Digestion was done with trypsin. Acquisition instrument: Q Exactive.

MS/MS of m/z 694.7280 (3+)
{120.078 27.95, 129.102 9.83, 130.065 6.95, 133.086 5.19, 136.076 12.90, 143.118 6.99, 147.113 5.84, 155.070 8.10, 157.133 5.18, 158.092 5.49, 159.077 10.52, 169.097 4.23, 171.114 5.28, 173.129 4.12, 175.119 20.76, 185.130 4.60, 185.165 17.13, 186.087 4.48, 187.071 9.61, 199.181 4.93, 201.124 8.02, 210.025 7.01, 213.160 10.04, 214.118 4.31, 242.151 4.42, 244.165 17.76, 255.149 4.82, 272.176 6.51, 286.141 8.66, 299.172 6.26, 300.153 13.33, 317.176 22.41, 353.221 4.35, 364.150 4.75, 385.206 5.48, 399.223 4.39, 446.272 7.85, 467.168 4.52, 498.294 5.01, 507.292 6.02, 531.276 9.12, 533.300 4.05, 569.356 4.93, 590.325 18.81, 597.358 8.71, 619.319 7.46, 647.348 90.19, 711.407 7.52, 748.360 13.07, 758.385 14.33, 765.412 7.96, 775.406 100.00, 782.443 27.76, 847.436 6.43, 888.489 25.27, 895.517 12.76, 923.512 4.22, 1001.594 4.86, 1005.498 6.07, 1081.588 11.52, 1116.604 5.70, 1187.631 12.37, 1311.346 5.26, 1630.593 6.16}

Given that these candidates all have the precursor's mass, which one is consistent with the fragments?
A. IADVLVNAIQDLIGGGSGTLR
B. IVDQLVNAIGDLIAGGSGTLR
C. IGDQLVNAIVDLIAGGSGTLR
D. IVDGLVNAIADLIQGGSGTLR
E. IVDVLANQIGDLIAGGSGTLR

D. Matched b and y ion counts: 8 for A, 8 for B, 7 for C, 17 for D and 7 for E.

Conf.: 99%
Ions assigned:
int. GL-CO	143.118
int. AI-CO	157.133
y1-NH3	158.092
int. GT	159.077
int. GL	171.114
y1	175.119
int. AI	185.130
a2	185.165
int. NA	186.087
int. AD	187.071
b2	213.160
int. VN	214.118
int. IQ	242.151
int. DGL	286.141
int. NAI	299.172
int. IAD	300.153
b4	385.206
y4	446.272
b5	498.294
y5	533.300
y6	590.325
b6	597.358
y7	647.348
b7	711.407
y8-NH3	758.385
b8-NH3	765.412
y8	775.406
b8	782.443
y9	888.489
b9	895.517
b11	1081.588
y11	1116.604
y12	1187.631